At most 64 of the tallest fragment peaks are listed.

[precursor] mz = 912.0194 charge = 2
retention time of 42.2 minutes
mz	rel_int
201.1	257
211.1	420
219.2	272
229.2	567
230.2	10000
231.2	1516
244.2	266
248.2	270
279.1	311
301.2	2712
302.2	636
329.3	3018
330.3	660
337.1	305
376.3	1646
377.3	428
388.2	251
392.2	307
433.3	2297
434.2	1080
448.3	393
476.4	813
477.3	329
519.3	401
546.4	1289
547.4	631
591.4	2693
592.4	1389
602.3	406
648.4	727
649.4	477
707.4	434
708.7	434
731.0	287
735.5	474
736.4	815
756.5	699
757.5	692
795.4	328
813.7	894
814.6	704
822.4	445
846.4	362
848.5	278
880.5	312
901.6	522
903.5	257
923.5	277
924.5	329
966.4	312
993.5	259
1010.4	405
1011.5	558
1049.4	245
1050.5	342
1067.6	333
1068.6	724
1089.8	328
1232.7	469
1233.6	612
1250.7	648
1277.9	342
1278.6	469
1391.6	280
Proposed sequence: (+229.16)-VFDGSSTSGPLLGK(+229.16), confident
Chemical formula: C76[13C]8H137N17[15N]2O25
Share of listed intensity explained: 45%
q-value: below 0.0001
Species: Mus musculus
Observed mass: 1822.024 Da
Peak identities: y1 376.3; y2 433.3; y3 546.4; y5 756.5; y6 813.7; y11 1232.7; b1 329.3; b2 476.4; b3 591.4; b4 648.4; b5 735.5; b6 822.4; b7 923.5; b8 1010.4; b9 1067.6; b9-H2O 1049.4; a1 301.2; a2 448.3; a5 707.4; y1 M+1 377.3; b2 M+1 477.3; y3 M+1 547.4; b3 M+1 592.4

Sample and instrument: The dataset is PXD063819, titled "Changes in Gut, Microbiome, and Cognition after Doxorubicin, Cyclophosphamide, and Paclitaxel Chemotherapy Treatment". Sample: Mus musculus. The digesting enzyme was trypsin. Acquired on Orbitrap Eclipse. Fragment tolerance: 0.5 m/z.